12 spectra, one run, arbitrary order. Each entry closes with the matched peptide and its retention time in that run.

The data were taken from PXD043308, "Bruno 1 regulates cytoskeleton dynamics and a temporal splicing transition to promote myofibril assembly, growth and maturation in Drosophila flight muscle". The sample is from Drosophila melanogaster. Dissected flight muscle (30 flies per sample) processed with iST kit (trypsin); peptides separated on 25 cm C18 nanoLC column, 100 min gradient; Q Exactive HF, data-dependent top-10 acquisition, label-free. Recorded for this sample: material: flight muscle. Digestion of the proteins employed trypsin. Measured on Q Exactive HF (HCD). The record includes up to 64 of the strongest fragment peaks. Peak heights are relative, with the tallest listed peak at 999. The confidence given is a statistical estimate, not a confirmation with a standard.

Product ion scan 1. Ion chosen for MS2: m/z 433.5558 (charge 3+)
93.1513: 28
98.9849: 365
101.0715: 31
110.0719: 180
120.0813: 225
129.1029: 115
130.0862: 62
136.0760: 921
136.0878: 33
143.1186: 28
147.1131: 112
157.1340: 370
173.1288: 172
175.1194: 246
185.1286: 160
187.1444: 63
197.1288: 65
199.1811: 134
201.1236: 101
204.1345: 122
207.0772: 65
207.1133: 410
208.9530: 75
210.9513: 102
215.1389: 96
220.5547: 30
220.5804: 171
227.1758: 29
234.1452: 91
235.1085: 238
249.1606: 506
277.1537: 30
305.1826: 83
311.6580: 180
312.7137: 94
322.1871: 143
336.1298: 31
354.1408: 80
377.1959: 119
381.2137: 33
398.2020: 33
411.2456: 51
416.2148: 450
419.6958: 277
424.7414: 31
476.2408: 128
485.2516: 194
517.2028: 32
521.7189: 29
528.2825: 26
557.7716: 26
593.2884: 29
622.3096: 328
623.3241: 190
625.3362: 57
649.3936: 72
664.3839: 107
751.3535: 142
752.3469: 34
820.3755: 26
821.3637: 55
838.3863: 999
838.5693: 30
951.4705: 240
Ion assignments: 110.0719 [imm H], 120.0813 [imm F], 136.0760 [imm Y], 157.1340 [a2+], 173.1288 [internal IS-CO], 175.1194 [y1+], 185.1286 [b2+], 201.1236 [internal IS], 207.1133 [internal AY-CO], 235.1085 [internal AY], 249.1606 [internal YI-CO], 277.1537 [internal YI], 311.6580 [y4++], 322.1871 [y2+], 336.1298 [internal SEH-H2O], 354.1408 [internal SEH], 419.6958 [y6++], 476.2408 [y7++], 485.2516 [y3+], 517.2028 [internal SEHY], 557.7716 [y8++], 593.2884 [y9++], 622.3096 [y4+], 751.3535 [y5+], 820.3755 [y6-H2O+], 821.3637 [y6-NH3+], 838.3863 [y6+], 951.4705 [y7+]
Assignment: IAYISEHYFR - 0.99
Elution time: 48.4 minutes

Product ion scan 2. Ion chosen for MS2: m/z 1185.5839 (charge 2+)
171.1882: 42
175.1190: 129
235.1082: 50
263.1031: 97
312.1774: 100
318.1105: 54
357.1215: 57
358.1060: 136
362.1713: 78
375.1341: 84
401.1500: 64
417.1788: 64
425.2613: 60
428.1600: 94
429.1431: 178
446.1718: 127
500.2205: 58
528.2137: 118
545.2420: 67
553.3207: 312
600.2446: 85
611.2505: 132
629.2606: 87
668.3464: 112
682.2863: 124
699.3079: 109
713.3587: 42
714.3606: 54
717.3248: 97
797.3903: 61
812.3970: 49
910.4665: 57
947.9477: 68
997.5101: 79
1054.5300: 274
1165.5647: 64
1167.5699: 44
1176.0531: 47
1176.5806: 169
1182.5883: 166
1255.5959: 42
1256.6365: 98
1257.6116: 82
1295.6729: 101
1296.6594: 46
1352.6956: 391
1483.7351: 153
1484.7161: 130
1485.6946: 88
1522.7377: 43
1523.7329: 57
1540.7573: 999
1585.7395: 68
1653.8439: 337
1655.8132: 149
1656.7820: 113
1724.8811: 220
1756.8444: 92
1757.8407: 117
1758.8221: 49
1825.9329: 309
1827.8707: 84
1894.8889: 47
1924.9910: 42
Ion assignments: 175.1190 [y1+], 312.1774 [y2+], 318.1105 [internal MDA], 357.1215 [b3-H2O+], 358.1060 [b3-NH3+], 375.1341 [b3+], 417.1788 [internal MDAV], 425.2613 [y3+], 428.1600 [b4-H2O+], 429.1431 [b4-NH3+], 446.1718 [b4+], 528.2137 [b5-NH3+], 545.2420 [b5+], 553.3207 [y4+], 629.2606 [b6-NH3+], 668.3464 [y5+], 699.3079 [b7-H2O+], 717.3248 [b7+], 797.3903 [y6+], 812.3970 [b8-H2O+], 910.4665 [y7+], 997.5101 [y8+], 1054.5300 [y9+], 1165.5647 [y10-NH3+], 1176.5806 [prec-H2O++], 1182.5883 [y10+], 1295.6729 [y11+], 1352.6956 [y12+], 1483.7351 [y13+], 1522.7377 [y14-H2O+], 1523.7329 [y14-NH3+], 1540.7573 [y14+], 1653.8439 [y15+], 1724.8811 [y16+], 1825.9329 [y17+], 1924.9910 [y18+]
Assignment: QMDAVTAIGMGLQGSLEDQLHR - 0.99
Elution time: 71.5 minutes

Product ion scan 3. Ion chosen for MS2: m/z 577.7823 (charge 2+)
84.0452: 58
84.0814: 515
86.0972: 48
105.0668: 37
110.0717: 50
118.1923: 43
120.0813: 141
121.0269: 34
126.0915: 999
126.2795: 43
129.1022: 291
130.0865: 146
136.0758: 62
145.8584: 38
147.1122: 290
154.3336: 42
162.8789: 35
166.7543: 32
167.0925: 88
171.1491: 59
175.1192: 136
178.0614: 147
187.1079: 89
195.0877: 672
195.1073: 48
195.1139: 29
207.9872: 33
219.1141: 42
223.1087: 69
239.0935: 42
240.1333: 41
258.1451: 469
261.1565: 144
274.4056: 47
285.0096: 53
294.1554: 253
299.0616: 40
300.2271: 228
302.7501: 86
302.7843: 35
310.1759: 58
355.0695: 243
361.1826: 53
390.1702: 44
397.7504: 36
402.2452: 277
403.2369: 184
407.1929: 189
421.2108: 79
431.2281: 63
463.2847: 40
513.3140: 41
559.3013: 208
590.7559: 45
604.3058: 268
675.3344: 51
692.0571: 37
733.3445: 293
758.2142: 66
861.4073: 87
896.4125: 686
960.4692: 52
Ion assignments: 84.0452 [imm E-H2O], 84.0814 [imm K-NH3], 86.0972 [imm L/I], 110.0717 [imm H], 129.1022 [y1-H2O+], 130.0865 [y1-NH3+], 147.1122 [y1+], 167.0925 [a2+], 195.0877 [b2+], 261.1565 [y2+], 294.1554 [b3+], 675.3344 [y6+], 861.4073 [y7+], 960.4692 [y8+]
Assignment: GHVWIEGDNK - 0.99
Elution time: 32.5 minutes

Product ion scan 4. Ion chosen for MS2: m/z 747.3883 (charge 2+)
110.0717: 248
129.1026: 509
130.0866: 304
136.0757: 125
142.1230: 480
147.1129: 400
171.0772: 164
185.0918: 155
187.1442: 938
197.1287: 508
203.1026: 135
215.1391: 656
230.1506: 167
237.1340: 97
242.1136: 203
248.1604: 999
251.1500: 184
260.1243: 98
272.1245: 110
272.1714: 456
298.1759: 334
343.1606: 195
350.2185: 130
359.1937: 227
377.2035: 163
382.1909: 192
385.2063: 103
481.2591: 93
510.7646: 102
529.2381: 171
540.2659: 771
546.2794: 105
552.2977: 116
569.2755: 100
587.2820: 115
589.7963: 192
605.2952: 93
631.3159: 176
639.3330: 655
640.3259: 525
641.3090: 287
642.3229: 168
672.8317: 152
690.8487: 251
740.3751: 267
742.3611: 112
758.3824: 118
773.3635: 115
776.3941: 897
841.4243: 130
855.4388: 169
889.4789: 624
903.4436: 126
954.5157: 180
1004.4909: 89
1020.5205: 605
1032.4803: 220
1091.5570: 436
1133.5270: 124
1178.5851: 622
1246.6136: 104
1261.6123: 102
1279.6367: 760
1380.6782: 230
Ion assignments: 110.0717 [imm H], 129.1026 [y1-H2O+], 130.0866 [y1-NH3+], 136.0757 [imm Y], 147.1129 [y1+], 185.0918 [internal TT-H2O], 187.1442 [a2+], 197.1287 [b2-H2O+], 203.1026 [internal TT], 215.1391 [b2+], 230.1506 [y2-H2O+], 237.1340 [internal HV], 242.1136 [internal TSA-H2O], 248.1604 [y2+], 251.1500 [internal LH], 260.1243 [internal TSA], 298.1759 [b3-H2O+], 350.2185 [internal LHV], 359.1937 [y3-H2O+], 377.2035 [y3+], 382.1909 [internal MLH], 385.2063 [b4-H2O+], 481.2591 [internal MLHV], 510.7646 [y8++], 529.2381 [internal HVYE], 540.2659 [y4+], 546.2794 [y9++], 587.2820 [b6-H2O+], 589.7963 [y10++], 605.2952 [b6+], 631.3159 [y11-H2O++], 639.3330 [y5+], 640.3259 [y11++], 690.8487 [y12++], 758.3824 [y6-H2O+], 776.3941 [y6+], 855.4388 [b8+], 889.4789 [y7+], 954.5157 [b9+], 1020.5205 [y8+], 1091.5570 [y9+], 1178.5851 [y10+], 1246.6136 [b11+], 1261.6123 [y11-H2O+], 1279.6367 [y11+], 1380.6782 [y12+]
Assignment: ITTSAMLHVYETK - 0.99
Elution time: 47.4 minutes

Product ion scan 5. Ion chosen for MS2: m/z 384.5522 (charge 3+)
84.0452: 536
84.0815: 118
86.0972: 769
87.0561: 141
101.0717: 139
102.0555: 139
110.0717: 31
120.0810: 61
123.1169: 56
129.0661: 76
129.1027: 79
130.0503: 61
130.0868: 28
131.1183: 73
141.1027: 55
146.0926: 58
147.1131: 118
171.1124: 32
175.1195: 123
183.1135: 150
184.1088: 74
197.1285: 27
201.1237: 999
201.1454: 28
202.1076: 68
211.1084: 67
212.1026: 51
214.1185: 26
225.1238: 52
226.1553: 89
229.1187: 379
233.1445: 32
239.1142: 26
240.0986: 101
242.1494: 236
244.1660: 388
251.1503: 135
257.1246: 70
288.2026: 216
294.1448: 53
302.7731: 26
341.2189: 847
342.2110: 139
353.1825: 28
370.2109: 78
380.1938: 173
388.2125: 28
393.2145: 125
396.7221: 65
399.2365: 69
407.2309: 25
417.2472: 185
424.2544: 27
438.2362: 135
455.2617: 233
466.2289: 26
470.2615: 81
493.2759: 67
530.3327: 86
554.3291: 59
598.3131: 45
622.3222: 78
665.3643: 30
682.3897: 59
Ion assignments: 84.0452 [imm Q-NH3], 84.0815 [imm K-NH3], 86.0972 [imm L/I], 87.0561 [imm N], 101.0717 [imm Q], 129.1027 [y1-H2O+], 130.0868 [y1-NH3+], 147.1131 [y1+], 171.1124 [y3++], 184.1088 [internal NP-CO], 201.1237 [a2+], 211.1084 [b2-H2O+], 212.1026 [internal NP], 214.1185 [internal VN], 226.1553 [y2-H2O+], 229.1187 [b2+], 242.1494 [internal LQ], 244.1660 [y2+], 257.1246 [internal QQ], 341.2189 [y3+], 370.2109 [internal LQQ], 438.2362 [y4-NH3+], 455.2617 [y4+], 470.2615 [b4+], 554.3291 [y5+], 665.3643 [y6-NH3+], 682.3897 [y6+]
Assignment: DLLQQVNPPK - 0.99
Elution time: 48.4 minutes

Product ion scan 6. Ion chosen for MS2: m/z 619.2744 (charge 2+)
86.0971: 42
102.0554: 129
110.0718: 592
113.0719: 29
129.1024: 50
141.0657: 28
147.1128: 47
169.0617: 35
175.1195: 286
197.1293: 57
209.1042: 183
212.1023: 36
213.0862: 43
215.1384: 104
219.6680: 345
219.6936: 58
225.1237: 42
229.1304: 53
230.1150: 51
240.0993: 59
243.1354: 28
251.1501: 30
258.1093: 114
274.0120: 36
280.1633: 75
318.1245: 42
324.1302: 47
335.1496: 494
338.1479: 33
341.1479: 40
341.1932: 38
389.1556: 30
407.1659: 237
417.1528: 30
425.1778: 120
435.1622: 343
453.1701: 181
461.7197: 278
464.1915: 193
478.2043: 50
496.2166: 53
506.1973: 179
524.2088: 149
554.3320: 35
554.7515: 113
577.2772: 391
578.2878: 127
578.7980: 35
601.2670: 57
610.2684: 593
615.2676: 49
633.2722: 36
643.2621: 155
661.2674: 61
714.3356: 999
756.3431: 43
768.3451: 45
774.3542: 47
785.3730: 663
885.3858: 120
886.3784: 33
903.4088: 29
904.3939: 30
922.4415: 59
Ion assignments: 86.0971 [imm L/I], 102.0554 [a1+], 110.0718 [imm H], 169.0617 [b2-H2O+], 175.1195 [y1+], 209.1042 [internal HA], 215.1384 [internal LE-CO], 225.1237 [internal LE-H2O], 243.1354 [internal LE], 251.1501 [internal HL], 318.1245 [y2-NH3+], 324.1302 [internal GEH], 335.1496 [y2+], 338.1479 [internal EHA], 425.1778 [a4+], 435.1622 [b4-H2O+], 453.1701 [b4+], 461.7197 [y7++], 464.1915 [y3+], 496.2166 [a5+], 506.1973 [b5-H2O+], 524.2088 [b5+], 554.7515 [y9++], 577.2772 [y4+], 610.2684 [prec-H2O++], 633.2722 [a6+], 643.2621 [b6-H2O+], 661.2674 [b6+], 714.3356 [y5+], 756.3431 [b7-H2O+], 768.3451 [y6-NH3+], 774.3542 [b7+], 785.3730 [y6+], 885.3858 [b8-H2O+], 922.4415 [y7+]
Assignment: EGEHAHLEC[Carbamidomethyl]R - 0.99
Elution time: 17.2 minutes

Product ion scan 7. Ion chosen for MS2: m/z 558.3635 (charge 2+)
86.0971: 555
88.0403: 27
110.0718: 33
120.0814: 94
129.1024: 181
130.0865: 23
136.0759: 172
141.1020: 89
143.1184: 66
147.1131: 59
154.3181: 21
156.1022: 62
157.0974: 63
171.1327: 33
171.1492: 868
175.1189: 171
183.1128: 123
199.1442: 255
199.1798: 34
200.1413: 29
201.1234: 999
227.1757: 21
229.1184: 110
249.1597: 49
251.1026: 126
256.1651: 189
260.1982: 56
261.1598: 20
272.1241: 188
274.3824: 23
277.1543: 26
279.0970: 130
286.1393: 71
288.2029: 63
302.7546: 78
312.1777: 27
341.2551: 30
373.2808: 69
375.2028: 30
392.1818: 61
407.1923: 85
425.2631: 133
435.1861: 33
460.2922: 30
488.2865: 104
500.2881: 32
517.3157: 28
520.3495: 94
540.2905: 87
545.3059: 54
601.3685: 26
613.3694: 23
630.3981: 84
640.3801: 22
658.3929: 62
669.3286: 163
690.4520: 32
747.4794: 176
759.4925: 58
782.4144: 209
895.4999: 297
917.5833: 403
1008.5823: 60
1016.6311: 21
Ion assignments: 86.0971 [imm L/I], 120.0814 [imm F], 129.1024 [y1-H2O+], 130.0865 [y1-NH3+], 147.1131 [y1+], 171.1492 [a2+], 199.1442 [b2+], 256.1651 [b3+], 260.1982 [y2+], 373.2808 [y3+], 375.2028 [internal GGIF], 520.3495 [y4+], 690.4520 [y6+], 747.4794 [y7+], 917.5833 [y9+]
Assignment: VVGLGGIFLIK - 0.99
Likely interfering peptide: DLGVDYILLEDLHR [z=3] - 175.1189 [y1+], 229.1184 [b2+], 286.1393 [b3+], 312.1777 [y2+], 425.2631 [y3+], 540.2905 [y4+], 669.3286 [y5+], 782.4144 [y6+], 895.4999 [y7+], 1008.5823 [y8+]
Elution time: 69.7 minutes

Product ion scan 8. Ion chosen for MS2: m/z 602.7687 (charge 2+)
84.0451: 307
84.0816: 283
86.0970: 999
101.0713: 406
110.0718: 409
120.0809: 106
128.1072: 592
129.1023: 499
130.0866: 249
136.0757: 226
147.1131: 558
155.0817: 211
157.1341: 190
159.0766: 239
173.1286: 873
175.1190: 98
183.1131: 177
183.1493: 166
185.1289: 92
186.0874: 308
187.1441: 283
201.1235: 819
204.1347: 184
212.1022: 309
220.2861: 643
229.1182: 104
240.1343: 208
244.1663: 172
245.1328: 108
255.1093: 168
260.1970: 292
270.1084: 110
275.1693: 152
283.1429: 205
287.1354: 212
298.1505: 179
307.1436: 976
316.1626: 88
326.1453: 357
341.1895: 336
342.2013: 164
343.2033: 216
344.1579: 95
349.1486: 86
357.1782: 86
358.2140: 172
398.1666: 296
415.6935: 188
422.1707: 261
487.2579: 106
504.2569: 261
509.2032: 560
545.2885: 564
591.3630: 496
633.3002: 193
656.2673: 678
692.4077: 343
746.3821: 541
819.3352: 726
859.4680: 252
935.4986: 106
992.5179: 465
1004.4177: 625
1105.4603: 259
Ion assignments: 84.0451 [imm Q-NH3], 84.0816 [imm K-NH3], 101.0713 [imm Q], 120.0809 [imm F], 129.1023 [y1-H2O+], 130.0866 [y1-NH3+], 136.0757 [imm Y], 147.1131 [y1+], 173.1286 [a2+], 183.1131 [b2-H2O+], 201.1235 [b2+], 240.1343 [b3-H2O+], 287.1354 [internal TGQ], 307.1436 [y2+], 349.1486 [internal GQY], 422.1707 [y3+], 509.2032 [y4+], 656.2673 [y5+], 819.3352 [y6+], 1004.4177 [y8+], 1105.4603 [y9+]
Assignment: VTGQYFSDC[Carbamidomethyl]K - 0.99
Likely interfering peptide: IPGGADTPPHLK [z=2] - 260.1970 [y2+], 591.3630 [y5+], 692.4077 [y6+], 935.4986 [y9+], 992.5179 [y10+]
Elution time: 37.1 minutes

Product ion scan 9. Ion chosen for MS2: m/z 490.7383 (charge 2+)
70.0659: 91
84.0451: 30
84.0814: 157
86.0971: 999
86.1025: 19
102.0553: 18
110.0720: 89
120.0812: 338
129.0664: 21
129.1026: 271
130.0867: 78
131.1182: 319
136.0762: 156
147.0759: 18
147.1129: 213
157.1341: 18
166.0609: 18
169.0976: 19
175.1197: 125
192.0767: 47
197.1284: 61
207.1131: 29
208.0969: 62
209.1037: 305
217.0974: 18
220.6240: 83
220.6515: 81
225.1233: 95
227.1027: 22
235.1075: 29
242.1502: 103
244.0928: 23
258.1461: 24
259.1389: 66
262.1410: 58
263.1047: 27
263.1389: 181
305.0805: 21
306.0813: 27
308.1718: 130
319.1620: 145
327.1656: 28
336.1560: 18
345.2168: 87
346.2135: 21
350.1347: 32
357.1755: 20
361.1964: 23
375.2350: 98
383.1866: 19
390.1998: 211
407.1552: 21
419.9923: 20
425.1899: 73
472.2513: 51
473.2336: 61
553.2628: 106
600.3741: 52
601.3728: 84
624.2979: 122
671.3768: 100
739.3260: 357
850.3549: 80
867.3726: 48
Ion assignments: 84.0451 [imm Q-NH3], 84.0814 [imm K-NH3], 86.0971 [imm L/I], 129.0664 [internal AG], 129.1026 [y1-H2O+], 130.0867 [y1-NH3+], 136.0762 [imm Y], 147.1129 [y1+], 207.1131 [internal AY-CO], 225.1233 [b2-NH3+], 235.1075 [internal AY], 242.1502 [b2+], 244.0928 [internal QD], 262.1410 [y2+], 319.1620 [y3+], 350.1347 [internal DAY], 357.1755 [b3+], 390.1998 [y4+], 407.1552 [internal YAGD], 425.1899 [y8-H2O++], 553.2628 [y5+], 624.2979 [y6+], 739.3260 [y7+], 850.3549 [y8-NH3+]
Assignment: LQDAYAGDK - 0.99
Elution time: 25.4 minutes

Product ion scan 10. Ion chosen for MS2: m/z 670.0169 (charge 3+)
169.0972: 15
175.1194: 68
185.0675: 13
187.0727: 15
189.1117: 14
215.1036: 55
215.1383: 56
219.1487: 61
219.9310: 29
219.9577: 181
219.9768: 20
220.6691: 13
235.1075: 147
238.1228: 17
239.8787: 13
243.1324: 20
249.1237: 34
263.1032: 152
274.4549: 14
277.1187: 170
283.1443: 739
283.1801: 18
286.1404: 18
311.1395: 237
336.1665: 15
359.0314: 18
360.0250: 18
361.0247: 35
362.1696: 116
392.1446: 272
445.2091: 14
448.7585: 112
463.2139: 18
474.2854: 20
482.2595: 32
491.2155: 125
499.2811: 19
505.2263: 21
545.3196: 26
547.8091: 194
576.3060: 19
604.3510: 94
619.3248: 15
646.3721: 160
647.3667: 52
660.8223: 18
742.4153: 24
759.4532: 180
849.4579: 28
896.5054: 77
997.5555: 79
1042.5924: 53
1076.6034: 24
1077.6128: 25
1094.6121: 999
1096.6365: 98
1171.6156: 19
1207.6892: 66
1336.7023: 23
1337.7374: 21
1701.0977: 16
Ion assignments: 175.1194 [y1+], 215.1036 [internal VD], 215.1383 [internal LT], 235.1075 [internal DF-CO], 243.1324 [internal EI], 249.1237 [internal FE-CO], 263.1032 [internal DF], 277.1187 [internal FE], 283.1443 [a2+], 311.1395 [b2+], 336.1665 [internal PTH], 362.1696 [internal FVD], 392.1446 [internal DFE], 448.7585 [y7++], 474.2854 [y3+], 491.2155 [internal VDFE], 499.2811 [y8++], 505.2263 [internal DFEI], 545.3196 [y4+], 547.8091 [y9++], 604.3510 [y10++], 646.3721 [y5+], 742.4153 [y12++], 759.4532 [y6+], 849.4579 [y14++], 896.5054 [y7+], 997.5555 [y8+], 1076.6034 [y9-H2O+], 1077.6128 [y9-H2O+ M+1], 1094.6121 [y9+], 1207.6892 [y10+]
Assignment: YFVDFEIPTHLTALWR - 0.99
Elution time: 78.3 minutes

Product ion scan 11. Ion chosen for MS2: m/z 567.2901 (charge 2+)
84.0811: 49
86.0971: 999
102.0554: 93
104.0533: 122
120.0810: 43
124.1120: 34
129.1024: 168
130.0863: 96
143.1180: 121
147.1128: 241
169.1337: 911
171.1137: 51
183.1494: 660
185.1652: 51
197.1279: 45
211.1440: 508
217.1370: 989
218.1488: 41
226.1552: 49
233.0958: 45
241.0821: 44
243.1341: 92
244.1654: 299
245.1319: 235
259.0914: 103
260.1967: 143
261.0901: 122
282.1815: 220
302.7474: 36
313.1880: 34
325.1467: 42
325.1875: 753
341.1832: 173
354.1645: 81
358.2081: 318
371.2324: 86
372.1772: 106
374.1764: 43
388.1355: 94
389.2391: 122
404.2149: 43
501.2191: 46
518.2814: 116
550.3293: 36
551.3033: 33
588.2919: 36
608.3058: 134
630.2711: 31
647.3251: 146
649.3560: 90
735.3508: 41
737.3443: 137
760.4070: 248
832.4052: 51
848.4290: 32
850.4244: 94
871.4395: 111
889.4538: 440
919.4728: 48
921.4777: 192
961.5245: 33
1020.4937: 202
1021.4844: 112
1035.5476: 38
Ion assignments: 84.0811 [imm K-NH3], 86.0971 [imm L/I], 102.0554 [imm E], 104.0533 [imm M], 129.1024 [y1-H2O+], 130.0863 [y1-NH3+], 147.1128 [y1+], 217.1370 [a2+], 245.1319 [b2+], 260.1967 [y2+], 354.1645 [internal ELE-H2O], 371.2324 [y3-H2O+], 372.1772 [internal ELE], 374.1764 [b3+], 388.1355 [internal EEE], 389.2391 [y3+], 501.2191 [internal ELEE], 518.2814 [y4+], 647.3251 [y5+], 760.4070 [y6+], 871.4395 [y7-H2O+], 889.4538 [y7+], 1020.4937 [y8+]
Assignment: IMELEEELK - 0.99
Elution time: 51.2 minutes

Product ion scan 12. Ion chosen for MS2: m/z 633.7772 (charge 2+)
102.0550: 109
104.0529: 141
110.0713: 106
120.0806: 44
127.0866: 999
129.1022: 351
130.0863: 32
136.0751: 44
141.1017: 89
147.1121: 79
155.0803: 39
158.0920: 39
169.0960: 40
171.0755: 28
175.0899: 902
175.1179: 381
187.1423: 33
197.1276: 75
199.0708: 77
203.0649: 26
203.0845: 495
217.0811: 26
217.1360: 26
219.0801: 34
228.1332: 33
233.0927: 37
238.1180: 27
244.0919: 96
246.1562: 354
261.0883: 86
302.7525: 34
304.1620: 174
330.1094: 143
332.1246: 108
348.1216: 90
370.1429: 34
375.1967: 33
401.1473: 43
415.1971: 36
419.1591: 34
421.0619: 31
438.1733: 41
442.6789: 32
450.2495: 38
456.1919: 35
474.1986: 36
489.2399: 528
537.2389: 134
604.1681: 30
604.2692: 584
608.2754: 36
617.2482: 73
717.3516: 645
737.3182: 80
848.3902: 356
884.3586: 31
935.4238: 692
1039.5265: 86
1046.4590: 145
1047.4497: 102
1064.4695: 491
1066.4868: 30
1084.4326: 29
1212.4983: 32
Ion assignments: 102.0550 [imm E], 104.0529 [imm M], 158.0920 [y1-NH3+], 175.0899 [a2+], 175.1179 [y1+], 199.0708 [internal ES-H2O], 203.0845 [b2+], 217.0811 [internal ES], 219.0801 [internal SM], 233.0927 [internal ME-CO], 244.0919 [internal NE], 246.1562 [y2+], 261.0883 [internal ME], 330.1094 [internal MES-H2O], 332.1246 [b3+], 348.1216 [internal MES], 375.1967 [y3+], 401.1473 [b4-H2O+], 419.1591 [b4+], 474.1986 [internal MIDN], 489.2399 [y4+], 604.2692 [y5+], 717.3516 [y6+], 848.3902 [y7+], 935.4238 [y8+], 1046.4590 [y9-H2O+], 1047.4497 [y9-NH3+], 1064.4695 [y9+]
Assignment: AMESMIDNEAR - 0.99
Elution time: 41.9 minutes